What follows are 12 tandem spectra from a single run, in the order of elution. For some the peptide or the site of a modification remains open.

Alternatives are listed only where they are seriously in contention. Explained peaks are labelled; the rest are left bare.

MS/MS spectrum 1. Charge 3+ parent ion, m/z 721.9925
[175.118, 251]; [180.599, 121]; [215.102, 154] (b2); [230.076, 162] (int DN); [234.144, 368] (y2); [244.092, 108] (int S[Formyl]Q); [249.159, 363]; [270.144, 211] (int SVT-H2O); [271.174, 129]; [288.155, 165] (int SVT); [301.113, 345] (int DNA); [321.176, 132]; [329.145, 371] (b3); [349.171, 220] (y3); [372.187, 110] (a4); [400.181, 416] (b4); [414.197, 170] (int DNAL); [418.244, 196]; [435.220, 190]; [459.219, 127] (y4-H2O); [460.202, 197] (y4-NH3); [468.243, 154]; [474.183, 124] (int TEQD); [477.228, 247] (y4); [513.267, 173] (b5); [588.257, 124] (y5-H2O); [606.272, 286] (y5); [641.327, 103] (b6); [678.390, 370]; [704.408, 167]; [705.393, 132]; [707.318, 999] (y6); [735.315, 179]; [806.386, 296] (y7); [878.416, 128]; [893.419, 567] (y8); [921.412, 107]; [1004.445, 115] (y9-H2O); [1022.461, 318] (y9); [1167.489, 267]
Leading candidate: VDNALQSGNS[Formyl]QESVTEQDSK
Chance of being right: 45%
Runners-up: VDNALQS[Formyl]GNSQESVTEQDSK 45%
The peaks do not settle the modification site.

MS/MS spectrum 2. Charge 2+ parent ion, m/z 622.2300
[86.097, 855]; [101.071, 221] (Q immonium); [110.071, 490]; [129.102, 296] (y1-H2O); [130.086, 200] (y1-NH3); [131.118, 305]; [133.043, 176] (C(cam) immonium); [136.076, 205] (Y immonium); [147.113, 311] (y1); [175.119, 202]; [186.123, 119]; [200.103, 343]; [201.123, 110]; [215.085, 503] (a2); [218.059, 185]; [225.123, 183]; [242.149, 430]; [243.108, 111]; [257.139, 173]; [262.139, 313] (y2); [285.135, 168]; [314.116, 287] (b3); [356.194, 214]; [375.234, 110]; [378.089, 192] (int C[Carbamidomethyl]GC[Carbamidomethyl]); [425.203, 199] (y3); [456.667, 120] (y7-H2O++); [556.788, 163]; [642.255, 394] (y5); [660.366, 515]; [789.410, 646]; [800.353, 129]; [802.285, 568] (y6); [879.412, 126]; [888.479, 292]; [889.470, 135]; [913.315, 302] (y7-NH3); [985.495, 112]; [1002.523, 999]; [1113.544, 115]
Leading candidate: C[Pyro-carbamidomethyl]VAQC[Carbamidomethyl]GC[Carbamidomethyl]YDK
Chance of being right: 70%
Runners-up: none

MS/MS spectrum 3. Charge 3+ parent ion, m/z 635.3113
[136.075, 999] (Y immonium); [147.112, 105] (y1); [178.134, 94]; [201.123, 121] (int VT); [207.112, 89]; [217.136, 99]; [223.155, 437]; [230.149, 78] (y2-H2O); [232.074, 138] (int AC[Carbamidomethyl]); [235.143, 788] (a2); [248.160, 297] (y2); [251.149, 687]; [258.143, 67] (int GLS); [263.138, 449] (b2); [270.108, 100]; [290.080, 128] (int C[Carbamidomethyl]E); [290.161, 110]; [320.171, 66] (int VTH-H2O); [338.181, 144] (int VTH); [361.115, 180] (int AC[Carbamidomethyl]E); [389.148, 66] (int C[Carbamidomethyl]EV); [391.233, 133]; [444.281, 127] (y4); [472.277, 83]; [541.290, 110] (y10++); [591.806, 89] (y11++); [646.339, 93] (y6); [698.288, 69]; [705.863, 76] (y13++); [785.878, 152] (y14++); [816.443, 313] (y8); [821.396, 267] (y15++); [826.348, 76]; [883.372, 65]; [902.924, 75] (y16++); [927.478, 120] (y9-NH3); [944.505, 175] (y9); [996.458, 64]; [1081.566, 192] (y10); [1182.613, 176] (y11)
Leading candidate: VYAC[Carbamidomethyl]EVTHQGLSS[Formyl]PVTK
Chance of being right: 45%
Runners-up: VYAC[Carbamidomethyl]EVTHQGLS[Formyl]SPVTK 45%
The peaks do not settle the modification site.

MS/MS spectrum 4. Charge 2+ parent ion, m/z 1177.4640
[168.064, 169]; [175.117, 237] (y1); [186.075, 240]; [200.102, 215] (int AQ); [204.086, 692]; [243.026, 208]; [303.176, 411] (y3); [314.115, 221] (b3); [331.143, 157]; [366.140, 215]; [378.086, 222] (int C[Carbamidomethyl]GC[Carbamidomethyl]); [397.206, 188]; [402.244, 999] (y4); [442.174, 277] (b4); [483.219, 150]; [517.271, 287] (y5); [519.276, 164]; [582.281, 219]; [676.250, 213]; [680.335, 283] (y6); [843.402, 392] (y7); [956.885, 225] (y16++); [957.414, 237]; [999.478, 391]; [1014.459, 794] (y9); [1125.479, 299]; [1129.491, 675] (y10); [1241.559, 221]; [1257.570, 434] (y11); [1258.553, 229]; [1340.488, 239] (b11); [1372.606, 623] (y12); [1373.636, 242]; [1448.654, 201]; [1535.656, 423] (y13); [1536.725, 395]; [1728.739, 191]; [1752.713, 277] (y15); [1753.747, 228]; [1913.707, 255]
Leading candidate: C[Pyro-carbamidomethyl]VAQC[Carbamidomethyl]GC[Carbamidomethyl]YDKDGNYYDVGAR
Chance of being right: 70%
Runners-up: none

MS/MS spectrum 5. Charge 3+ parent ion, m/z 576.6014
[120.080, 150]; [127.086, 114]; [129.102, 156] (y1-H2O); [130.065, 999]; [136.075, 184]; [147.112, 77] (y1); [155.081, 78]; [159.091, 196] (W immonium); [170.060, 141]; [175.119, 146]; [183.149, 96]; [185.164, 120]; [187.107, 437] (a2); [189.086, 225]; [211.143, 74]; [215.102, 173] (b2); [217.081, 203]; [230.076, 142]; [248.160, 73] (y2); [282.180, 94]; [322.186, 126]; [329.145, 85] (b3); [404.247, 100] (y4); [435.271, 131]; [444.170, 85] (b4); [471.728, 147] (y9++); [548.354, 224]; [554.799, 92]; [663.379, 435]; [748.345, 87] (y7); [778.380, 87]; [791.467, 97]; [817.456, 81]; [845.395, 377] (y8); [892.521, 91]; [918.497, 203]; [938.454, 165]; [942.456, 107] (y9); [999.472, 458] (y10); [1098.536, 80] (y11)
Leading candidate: DVNDWVGPPNDN[Deamidated]GVTK
Chance of being right: 85%
Runners-up: DVNDWVGPPN[Deamidated]DNGVTK 15%
The peaks do not settle the modification site.

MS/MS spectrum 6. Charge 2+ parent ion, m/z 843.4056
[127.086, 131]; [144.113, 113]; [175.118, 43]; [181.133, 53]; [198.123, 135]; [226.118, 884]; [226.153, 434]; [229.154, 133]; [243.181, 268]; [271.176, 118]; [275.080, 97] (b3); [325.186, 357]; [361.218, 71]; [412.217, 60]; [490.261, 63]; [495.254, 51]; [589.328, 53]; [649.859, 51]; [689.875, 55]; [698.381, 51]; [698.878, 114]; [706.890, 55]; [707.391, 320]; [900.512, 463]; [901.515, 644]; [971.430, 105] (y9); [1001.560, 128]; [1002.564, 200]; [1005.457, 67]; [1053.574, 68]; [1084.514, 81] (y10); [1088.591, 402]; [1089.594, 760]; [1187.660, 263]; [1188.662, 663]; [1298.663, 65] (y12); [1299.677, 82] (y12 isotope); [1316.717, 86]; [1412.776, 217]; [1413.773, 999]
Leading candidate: GGC[Carbamidomethyl]ITLISSEGYVSSK[Formyl]
Chance of being right: 15%
Runners-up: GGC[Carbamidomethyl]ITLISSEGYVS[Formyl]SK 5%; GGC[Carbamidomethyl]ITLISSEGYVSS[Formyl]K 5%; GGC[Carbamidomethyl]ITLIS[Formyl]SEGYVSSK 5%
The peaks do not settle the modification site.

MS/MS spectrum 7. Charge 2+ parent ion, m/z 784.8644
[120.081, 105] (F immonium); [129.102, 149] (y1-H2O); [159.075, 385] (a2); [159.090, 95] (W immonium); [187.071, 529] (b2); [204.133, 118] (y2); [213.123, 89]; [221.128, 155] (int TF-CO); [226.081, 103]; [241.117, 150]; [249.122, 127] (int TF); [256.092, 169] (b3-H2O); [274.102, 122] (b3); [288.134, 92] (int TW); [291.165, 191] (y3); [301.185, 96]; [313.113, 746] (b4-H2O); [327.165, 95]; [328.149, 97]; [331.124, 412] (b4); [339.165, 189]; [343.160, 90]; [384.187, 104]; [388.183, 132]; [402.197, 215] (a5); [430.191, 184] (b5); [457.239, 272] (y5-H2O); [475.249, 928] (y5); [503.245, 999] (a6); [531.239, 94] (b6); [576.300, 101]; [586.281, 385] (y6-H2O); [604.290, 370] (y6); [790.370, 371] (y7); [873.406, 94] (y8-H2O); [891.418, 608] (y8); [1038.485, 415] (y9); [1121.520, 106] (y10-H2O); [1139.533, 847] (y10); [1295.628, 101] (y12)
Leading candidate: DASGVTFTWT[Formyl]PSSGK
Chance of being right: 60%
Runners-up: DASGVTFTWTPS[Formyl]SGK 25%
The peaks do not settle the modification site.

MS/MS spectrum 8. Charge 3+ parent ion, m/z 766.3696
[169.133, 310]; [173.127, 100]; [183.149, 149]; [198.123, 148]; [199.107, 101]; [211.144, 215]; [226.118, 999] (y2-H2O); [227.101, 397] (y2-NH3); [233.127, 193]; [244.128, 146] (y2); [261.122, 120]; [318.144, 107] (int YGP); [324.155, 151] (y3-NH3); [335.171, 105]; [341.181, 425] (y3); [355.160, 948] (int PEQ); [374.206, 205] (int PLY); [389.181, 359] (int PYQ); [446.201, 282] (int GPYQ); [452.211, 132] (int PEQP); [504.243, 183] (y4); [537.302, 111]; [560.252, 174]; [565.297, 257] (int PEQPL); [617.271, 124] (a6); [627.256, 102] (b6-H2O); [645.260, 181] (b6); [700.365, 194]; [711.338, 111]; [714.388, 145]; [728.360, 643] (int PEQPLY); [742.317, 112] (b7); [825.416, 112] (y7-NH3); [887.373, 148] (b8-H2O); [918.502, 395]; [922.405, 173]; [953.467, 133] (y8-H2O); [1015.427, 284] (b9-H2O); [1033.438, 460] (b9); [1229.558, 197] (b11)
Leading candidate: FGYGYGPYQPVPEQPLYPQP
Chance of being right: 90%
Runners-up: none

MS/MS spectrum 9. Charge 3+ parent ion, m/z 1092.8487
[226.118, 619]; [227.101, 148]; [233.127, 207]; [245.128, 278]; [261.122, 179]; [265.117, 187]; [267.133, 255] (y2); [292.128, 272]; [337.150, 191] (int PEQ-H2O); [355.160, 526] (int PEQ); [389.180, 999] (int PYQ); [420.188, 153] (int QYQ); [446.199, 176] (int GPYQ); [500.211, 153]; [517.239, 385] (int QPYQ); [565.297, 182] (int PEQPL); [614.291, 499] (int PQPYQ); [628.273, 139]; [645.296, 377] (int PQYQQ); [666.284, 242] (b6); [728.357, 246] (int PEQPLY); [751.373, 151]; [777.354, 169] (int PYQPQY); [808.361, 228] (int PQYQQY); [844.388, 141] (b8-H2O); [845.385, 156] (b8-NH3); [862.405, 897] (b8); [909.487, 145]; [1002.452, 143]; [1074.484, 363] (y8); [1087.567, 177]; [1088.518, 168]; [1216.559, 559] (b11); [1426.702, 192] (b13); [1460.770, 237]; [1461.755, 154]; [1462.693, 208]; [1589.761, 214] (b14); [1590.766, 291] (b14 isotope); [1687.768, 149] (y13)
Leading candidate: GYGPYQPVPEQPLYPQPYQPQYQQYTF
Chance of being right: 90%
Runners-up: none

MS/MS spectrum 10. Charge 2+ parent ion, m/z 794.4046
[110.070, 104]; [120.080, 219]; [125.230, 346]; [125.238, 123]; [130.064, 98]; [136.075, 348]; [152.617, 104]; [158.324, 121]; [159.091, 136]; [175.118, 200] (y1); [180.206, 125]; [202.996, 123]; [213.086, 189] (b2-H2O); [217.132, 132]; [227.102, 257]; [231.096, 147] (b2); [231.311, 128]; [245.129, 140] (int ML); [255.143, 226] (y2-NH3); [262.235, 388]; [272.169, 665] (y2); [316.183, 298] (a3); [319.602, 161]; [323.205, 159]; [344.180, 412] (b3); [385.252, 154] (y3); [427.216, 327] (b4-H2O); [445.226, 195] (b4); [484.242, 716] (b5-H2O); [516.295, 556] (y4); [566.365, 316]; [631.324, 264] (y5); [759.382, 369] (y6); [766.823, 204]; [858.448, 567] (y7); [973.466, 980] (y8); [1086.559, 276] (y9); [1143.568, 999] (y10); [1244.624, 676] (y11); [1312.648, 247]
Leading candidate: [Formyl]-TTLTGLDVQDMLPR
Chance of being right: 60%
Runners-up: T[Formyl]TLTGLDVQDMLPR 15%; TT[Formyl]LTGLDVQDMLPR 15%
The peaks do not settle the modification site.

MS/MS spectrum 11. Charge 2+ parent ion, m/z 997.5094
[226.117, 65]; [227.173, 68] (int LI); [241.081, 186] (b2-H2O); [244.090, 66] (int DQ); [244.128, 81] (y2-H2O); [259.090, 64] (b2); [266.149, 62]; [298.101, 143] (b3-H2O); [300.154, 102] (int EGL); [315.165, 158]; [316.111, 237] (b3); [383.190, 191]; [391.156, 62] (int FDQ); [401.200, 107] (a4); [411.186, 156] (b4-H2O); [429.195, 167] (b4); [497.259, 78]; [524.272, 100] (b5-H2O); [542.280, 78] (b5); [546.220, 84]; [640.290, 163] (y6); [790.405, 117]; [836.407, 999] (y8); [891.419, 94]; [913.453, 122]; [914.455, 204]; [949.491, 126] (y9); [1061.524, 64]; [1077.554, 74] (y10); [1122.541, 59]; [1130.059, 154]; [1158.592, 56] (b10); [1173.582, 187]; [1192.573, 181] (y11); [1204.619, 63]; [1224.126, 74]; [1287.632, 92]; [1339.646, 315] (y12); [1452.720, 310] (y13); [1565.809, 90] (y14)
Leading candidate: EEGLILFDQIPVSSGFS[Formyl]K
Chance of being right: 65%
Runners-up: EEGLILFDQIPVS[Formyl]SGFSK 10%; EEGLILFDQIPVSS[Formyl]GFSK 10%
The peaks do not settle the modification site.

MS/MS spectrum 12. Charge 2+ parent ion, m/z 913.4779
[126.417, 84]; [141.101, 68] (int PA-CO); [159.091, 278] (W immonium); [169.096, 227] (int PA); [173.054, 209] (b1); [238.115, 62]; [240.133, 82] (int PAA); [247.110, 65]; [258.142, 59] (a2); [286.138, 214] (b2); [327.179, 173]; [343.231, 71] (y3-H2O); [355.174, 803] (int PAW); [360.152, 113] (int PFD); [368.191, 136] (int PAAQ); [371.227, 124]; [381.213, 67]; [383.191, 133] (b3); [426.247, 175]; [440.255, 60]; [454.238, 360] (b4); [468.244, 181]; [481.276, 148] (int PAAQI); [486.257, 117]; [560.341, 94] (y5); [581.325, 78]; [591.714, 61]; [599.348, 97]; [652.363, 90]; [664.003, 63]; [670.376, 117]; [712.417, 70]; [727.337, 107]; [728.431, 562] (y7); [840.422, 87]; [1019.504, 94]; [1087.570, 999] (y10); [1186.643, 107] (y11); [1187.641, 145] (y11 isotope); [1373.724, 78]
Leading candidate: [Carbamyl]-EIPAWVPFDPAAQITK
Chance of being right: 90%
Runners-up: none

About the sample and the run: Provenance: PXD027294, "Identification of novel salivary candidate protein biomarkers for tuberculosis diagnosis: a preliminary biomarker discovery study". In terms of species, the sample is from Homo sapiens. Saliva from people presenting with symptoms suggestive of tuberculosis was profiled by label-free shotgun proteomics to find candidate diagnostic protein biomarkers. Eleven confirmed TB cases were age-matched with eleven patients with other respiratory diseases, and pooled TB and non-TB samples were also run. Salivary proteins methanol/chloroform precipitated, FASP trypsin digestion, C18 desalting; nanoLC C18 (60 min 6-40% acetonitrile gradient) on Q Exactive Orbitrap, top-10 data-dependent acquisition, positive mode. Sample details: material: saliva. The protein sample was treated with trypsin for digestion. Setup: Q Exactive, HCD.